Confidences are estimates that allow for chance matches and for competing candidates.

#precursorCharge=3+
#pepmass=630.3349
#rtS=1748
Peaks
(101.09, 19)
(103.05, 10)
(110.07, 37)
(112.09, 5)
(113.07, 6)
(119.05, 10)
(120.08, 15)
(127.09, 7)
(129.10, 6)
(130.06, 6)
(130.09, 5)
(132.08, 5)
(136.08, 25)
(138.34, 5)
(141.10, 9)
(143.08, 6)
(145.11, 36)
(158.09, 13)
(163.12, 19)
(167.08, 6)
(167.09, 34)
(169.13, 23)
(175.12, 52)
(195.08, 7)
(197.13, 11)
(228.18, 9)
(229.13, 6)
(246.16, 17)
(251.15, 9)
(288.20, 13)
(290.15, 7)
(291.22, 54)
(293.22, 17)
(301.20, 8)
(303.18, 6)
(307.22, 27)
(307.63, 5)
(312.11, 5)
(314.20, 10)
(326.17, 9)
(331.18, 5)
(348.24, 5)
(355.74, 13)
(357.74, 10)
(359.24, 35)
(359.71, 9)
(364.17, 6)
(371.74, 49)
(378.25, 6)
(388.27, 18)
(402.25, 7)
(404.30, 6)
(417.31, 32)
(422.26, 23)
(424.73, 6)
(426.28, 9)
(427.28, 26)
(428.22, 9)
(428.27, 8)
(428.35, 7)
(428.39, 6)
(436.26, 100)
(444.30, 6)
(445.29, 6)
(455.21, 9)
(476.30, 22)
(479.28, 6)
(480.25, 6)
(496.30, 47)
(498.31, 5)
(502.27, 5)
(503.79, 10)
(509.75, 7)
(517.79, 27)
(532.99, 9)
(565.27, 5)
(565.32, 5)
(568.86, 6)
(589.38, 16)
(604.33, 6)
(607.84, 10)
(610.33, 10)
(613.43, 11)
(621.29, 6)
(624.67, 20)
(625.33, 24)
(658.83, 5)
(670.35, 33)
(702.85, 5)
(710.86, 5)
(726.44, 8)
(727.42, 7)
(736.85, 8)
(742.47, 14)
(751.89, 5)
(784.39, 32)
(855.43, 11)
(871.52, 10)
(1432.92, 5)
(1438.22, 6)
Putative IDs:
  (+144.10)-K(+144.10)PVEEYANC(+71.04)HLAR | very likely, 90%
PTMs: an iTRAQ 4-plex tag on the N-terminus, an iTRAQ 4-plex tag on K1 and propionamide on C9
Chemical formula: C77[13C]6H133N23[15N]2O23S
Calculated mass: 1887.9869 Da
Explained intensity: 53%
Ions assigned: 175.12 is y1 +R | 246.16 is y2 +A | 359.24 is y3 +L | 496.30 is y4 +H | 670.35 is y5 +C(+71.04) | 784.39 is y6 +N | 855.43 is y7 +A | 428.22 is y7++ | 509.75 is y8++ +Y | 736.85 is y12++ | 417.31 is b1 +(+144.10)-K(+144.10) | 613.43 is b3 +PV | 307.22 is b3++ | 742.47 is b4 +E | 371.74 is b4++ | 871.52 is b5 +E | 436.26 is b5++ | 517.79 is b6++ +Y | 610.33 is b8++ +AN | 158.09 is y1-NH3 | 229.13 is y2-NH3 | 479.28 is y4-NH3 | 565.27 is y9-H2O++ | 624.67 is precursor-NH3+++ | 169.13 is int PV-CO | 197.13 is int PV | 251.15 is int HL | 312.11 is int C(+71.04)H | 326.17 is int PVE | 455.21 is int PVEE | 110.07 is H immonium | 112.09 is R-NH3 immonium | 136.08 is Y immonium | 145.11 is cleaved tag

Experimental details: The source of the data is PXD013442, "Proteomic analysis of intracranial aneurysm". Taxonomy: Homo sapiens. Protein cleavage by trypsin. MS instrument: LTQ Orbitrap | fragmentation: HCD.